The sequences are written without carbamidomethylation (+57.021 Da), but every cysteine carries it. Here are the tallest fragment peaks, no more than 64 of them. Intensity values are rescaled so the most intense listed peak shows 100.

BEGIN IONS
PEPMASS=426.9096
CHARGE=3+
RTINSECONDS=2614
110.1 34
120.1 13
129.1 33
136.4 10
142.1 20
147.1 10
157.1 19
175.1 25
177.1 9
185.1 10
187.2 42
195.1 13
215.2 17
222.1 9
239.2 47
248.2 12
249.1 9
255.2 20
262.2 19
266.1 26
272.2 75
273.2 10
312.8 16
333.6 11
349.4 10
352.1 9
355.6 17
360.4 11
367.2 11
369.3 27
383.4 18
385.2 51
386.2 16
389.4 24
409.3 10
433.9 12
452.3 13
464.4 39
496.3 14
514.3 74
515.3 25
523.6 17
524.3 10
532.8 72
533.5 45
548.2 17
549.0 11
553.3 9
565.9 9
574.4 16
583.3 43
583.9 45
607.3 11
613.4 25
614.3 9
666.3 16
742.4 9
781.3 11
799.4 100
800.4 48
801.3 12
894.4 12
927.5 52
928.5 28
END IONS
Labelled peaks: [(110.1, "imm. H"), (157.1, "y1-H2O"), (175.1, "y1"), (187.2, "a2"), (215.2, "b2"), (255.2, "y2-NH3"), (272.2, "y2"), (352.1, "b3"), (383.4, "b7^2+"), (385.2, "y3"), (386.2, "y3 iso1"), (452.3, "a4"), (464.4, "y8^2+"), (496.3, "y4-H2O"), (514.3, "y4"), (515.3, "y4 iso1"), (532.8, "y9^2+"), (553.3, "b10^2+"), (583.3, "y10^2+"), (613.4, "y5"), (614.3, "y5 iso1"), (666.3, "b6"), (742.4, "y6"), (799.4, "y7"), (800.4, "y7 iso1"), (894.4, "b8"), (927.5, "y8"), (928.5, "y8 iso1")]
Putative IDs: {"LTHKGEVEIPR": "99%"}
Modifications: none; Formula: C56H95N17O17; Mass error: -1.7 ppm; Explained intensity: 60%; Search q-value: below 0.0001; From protein: SPOC domain-containing protein 1 (Spocd1, B1ASB6); Precursor neutral mass: 1277.707 Da

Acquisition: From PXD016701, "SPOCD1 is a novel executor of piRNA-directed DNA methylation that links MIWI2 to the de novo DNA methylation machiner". The sample comes from Mus musculus. Experimental condition: material: foetal testis; time: embryonic day 16.5; genotype: Spocd1 HA-tagged (Spocd1HA/+); treatment: benzonase; extract: anti-HA immunoprecipitation. Digestion: trypsin. Acquisition details: instrument Orbitrap Fusion Lumos, fragmentation HCD. MS2 resolution: low (0.5 m/z tolerance).